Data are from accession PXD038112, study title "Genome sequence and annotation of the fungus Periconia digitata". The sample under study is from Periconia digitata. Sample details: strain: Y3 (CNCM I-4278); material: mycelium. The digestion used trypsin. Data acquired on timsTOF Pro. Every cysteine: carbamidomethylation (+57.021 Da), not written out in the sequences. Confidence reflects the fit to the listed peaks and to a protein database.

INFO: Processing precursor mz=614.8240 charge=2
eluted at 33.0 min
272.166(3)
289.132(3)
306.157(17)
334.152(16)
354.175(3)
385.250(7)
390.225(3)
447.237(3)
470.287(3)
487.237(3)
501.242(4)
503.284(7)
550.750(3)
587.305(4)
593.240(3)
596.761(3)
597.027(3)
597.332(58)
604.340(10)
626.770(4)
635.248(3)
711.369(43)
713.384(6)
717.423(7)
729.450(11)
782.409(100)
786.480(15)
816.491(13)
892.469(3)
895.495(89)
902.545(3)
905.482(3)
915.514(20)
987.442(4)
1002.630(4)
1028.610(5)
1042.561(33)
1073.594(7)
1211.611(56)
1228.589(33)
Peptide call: WFIANPDLPR 0.99
Modifications: none
Chemical formula: C59H85N15O14
Theoretical neutral mass: 1227.6400 Da
Precursor error: -5.4 ppm
Cleavages seen: 7 of 9
Protein: NADH:flavin oxidoreductase/NADH oxidase N-terminal domain-containing protein (PDIGIT_LOCUS4473, A0A9W4XGV1)
Species: Periconia digitata
Measured neutral mass: 1227.633 Da
Ions assigned: {"y2": 272.17, "y3": 385.25, "y5": 597.33, "y6": 711.37, "y7": 782.41, "y8": 895.50, "y9": 1042.56, "b2": 334.15, "b3": 447.24, "a2": 306.16}